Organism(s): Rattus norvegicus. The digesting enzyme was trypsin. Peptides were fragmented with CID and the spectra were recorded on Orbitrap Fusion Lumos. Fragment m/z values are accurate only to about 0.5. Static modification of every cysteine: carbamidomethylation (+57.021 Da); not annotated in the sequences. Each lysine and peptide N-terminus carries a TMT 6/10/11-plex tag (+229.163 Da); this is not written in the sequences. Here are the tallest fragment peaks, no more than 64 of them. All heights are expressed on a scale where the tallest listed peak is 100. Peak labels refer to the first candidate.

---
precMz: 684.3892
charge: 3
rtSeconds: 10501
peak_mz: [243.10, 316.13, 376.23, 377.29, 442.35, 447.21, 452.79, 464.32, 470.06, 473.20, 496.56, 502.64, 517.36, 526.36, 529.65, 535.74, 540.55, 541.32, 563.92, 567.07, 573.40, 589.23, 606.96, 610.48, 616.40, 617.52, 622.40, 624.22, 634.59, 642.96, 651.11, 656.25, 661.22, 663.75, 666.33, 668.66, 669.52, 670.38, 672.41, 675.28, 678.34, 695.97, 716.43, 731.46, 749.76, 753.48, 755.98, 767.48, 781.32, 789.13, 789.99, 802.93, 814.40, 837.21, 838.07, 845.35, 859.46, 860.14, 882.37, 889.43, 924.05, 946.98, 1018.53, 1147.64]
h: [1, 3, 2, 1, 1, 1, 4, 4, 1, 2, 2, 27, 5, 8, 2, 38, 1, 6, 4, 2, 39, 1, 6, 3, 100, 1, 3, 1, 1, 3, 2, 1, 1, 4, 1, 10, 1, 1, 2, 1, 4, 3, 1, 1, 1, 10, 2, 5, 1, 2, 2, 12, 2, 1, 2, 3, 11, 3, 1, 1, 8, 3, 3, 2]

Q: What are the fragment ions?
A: y6 (1018.53), y7 (1147.64), y8++ (642.96), y10++ (755.98), b3 (541.32), b5 (767.48), b6++ (452.79), b7++ (517.36), b8++ (695.97), b9++ (753.48), b9+++ (502.64), b10++ (802.93), b10+++ (535.74), b11++ (859.46), b11+++ (573.40), b12++ (924.05), b12+++ (616.40), y2-H2O (316.13)

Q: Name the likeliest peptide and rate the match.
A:
#1 VLVPEHEKDVLEW: 0.99

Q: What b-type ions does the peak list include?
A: b3, b5, b6, b7, b8, b9, b10, b11 and b12.